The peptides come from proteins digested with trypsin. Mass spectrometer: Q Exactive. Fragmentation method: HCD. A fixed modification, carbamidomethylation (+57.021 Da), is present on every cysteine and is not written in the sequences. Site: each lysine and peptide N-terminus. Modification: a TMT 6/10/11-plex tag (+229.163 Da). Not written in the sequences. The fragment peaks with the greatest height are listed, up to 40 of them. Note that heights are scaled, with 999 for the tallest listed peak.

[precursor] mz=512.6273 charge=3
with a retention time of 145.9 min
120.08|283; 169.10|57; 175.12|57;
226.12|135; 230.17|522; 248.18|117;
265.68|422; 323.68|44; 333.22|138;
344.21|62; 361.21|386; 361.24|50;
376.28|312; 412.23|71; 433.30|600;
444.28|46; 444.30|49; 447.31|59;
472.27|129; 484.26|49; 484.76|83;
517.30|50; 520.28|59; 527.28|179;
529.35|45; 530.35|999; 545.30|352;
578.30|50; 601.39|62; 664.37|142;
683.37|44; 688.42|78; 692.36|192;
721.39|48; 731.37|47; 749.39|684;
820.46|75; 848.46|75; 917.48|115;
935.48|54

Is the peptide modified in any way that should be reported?
The answer is no.

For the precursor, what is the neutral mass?
That works out to 1534.860 Da: (m/z − 1.00728) × 3.

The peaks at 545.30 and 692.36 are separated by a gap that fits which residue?
Here the gap is 147.06, a match for phenylalanine (F) with its residue mass of 147.07.

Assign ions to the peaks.
376.28 y1
433.30 y2
530.35 y3
265.68 y3++
601.39 y4
688.42 y5
361.21 b1
545.30 b3
692.36 b4
749.39 b5
848.46 b6
935.48 b7
527.28 b3-H2O
731.37 b5-H2O
917.48 b7-H2O
333.22 a1
517.30 a3
664.37 a4
721.39 a5
820.46 a6
169.10 int(AP)
226.12 int(APG)
120.08 Imm-F
230.17 intact tag

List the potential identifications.
MPSFGVSAPGK
Confidence: 99%

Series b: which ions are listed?
b1, b3, b4, b5, b6 and b7.

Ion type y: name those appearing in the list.
y1, y2, y3, y4 and y5.

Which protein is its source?
Protein AHNAK2 (AHNAK2, Q8IVF2), residues 840 to 850.

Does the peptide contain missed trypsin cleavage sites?
No missed sites.